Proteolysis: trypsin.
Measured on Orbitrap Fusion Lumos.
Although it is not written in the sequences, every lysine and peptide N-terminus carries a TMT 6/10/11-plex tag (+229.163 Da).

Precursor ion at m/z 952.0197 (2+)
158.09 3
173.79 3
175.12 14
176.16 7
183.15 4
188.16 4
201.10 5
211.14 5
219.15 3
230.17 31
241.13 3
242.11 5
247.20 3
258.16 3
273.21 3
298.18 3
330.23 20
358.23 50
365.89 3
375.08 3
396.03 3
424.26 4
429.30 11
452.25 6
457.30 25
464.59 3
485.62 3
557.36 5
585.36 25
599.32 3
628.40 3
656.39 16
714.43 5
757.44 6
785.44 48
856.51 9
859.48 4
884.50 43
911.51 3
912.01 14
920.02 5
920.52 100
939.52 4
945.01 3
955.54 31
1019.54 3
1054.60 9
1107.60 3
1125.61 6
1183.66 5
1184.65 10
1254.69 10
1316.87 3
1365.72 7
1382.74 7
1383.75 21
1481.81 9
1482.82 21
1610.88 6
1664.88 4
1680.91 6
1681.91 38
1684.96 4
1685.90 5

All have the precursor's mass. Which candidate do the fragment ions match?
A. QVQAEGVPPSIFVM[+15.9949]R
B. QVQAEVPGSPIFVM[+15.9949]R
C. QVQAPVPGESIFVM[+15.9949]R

Candidate B. b and y ions matched in the spectrum: 7 for A, 10 for B and 6 for C.

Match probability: 0.99
Fragment ions: 175.12 y1; 1019.54 y9; 358.23 b1; 457.30 b2; 585.36 b3; 656.39 b4; 785.44 b5; 884.50 b6; 1125.61 b9; 1482.82 b12; 158.09 y1-NH3; 258.16 y2-CH4SO; 714.43 y6-CH4SO; 955.54 y9-CH4SO; 1054.60 y10-CH4SO; 1183.66 y11-CH4SO; 1254.69 y12-CH4SO; 1382.74 y13-CH4SO; 1481.81 y14-CH4SO; 1107.60 b9-H2O; 330.23 a1; 429.30 a2; 557.36 a3; 628.40 a4; 757.44 a5; 856.51 a6; 920.02 precursor-CH4SO^2; 183.15 internal PI-CO; 211.14 internal PI; 242.11 internal PGS; 298.18 internal SPI; 452.25 internal PGSPI; 599.32 internal PGSPIF; 230.17 intact tag